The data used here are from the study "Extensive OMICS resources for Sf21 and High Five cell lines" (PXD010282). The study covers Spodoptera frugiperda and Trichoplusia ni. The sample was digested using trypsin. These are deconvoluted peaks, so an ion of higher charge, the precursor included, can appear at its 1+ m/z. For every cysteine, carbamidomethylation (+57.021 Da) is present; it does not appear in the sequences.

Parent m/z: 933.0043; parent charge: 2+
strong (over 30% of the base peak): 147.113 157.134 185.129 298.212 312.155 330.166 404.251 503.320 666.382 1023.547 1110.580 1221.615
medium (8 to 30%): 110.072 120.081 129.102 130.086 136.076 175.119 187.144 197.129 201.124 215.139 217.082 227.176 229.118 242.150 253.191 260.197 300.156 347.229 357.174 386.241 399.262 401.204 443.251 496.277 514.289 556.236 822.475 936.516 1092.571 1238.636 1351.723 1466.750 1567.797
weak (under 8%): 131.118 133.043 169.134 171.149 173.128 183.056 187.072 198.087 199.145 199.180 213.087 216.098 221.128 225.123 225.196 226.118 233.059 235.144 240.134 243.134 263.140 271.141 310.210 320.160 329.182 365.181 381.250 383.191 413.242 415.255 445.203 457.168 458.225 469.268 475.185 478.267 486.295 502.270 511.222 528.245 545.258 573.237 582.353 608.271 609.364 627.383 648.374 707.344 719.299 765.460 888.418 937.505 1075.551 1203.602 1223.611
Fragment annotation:
  129.102 y_1-H2O
  130.086 y_1-NH3
  136.076 immonium Y
  147.113 y_1
  157.134 a_2
  173.128 int. SI-CO
  185.129 b_2
  187.144 int. LT-CO
  197.129 int. LT-H2O
  198.087 int. QS-H2O
  199.180 int. LL-CO
  201.124 int. SI
  215.139 int. LT
  216.098 int. QS
  217.082 int. TD
  227.176 int. LL
  229.118 int. DL
  235.144 int. VY-CO
  242.150 int. LQ
  260.197 y_2
  263.140 int. VY
  271.141 int. NGV
  298.212 b_3
  312.155 int. LTD-H2O
  320.160 int. GVY
  329.182 int. LQS
  330.166 int. LTD
  347.229 y_3
  381.250 b_4-H2O
  386.241 y_4-H2O
  399.262 b_4
  404.251 y_4
  443.251 int. LLTD
  458.225 int. TDLQ
  486.295 y_5-NH3
  496.277 b_5-H2O
  503.320 y_5
  514.289 b_5
  609.364 b_6-H2O
  648.374 y_6-H2O
  666.382 y_6
  822.475 y_8
  936.516 y_9
  1023.547 y_10
  1092.571 y_11-H2O
  1110.580 y_11
  1221.615 y_12-NH3
  1238.636 y_12
  1351.723 y_13
  1466.750 y_14
  1567.797 y_15
Ranking:
1. ALLTDLQSSNGVYVGSIK | 99%
Error: -0.1 ppm
Neutral mass: 1863.994 Da
Order not fixed by the main ion series: A1-L2, G11-V12